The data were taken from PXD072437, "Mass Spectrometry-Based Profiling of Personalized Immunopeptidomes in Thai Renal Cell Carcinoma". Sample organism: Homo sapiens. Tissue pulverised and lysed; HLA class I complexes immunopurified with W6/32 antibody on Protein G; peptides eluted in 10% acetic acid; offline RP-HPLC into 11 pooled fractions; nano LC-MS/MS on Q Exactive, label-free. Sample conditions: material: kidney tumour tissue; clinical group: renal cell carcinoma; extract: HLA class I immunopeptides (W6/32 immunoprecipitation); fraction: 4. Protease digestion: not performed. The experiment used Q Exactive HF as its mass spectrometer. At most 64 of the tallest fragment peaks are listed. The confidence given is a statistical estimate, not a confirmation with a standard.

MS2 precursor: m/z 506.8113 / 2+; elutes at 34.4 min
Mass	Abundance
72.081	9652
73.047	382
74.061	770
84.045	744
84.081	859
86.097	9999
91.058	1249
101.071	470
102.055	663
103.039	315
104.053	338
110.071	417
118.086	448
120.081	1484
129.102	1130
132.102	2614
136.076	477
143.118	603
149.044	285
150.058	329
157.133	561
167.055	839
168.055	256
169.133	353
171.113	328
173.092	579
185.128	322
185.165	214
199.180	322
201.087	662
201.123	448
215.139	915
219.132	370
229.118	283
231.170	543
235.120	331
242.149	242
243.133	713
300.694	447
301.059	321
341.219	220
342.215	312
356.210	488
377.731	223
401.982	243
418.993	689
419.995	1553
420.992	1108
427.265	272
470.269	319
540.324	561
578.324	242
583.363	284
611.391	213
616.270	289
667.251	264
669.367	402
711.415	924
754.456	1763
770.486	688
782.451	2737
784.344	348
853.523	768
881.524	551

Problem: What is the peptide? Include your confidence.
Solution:
#1 LEARLQAVL (confidence 98%)

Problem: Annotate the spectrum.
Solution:
72.08 V immonium
84.05 E-H2O immonium
86.10 L/I immonium
101.07 Q immonium
102.06 E immonium
132.10 y1+
143.12 int(AV-CO)
171.11 int(AV)
173.09 int(EA-CO)
201.09 int(EA)
215.14 a2+
231.17 y2+
242.15 int(LQ)
243.13 b2+
356.21 b6++
470.27 b4+
583.36 b5+
711.42 b6+
754.46 a7+
770.49 y7+
782.45 b7+
853.52 a8+
881.52 b8+

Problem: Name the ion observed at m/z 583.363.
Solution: m/z: 583.363 | Ion: b5+ | Description: the first 5 residues (LEARL), charge 1+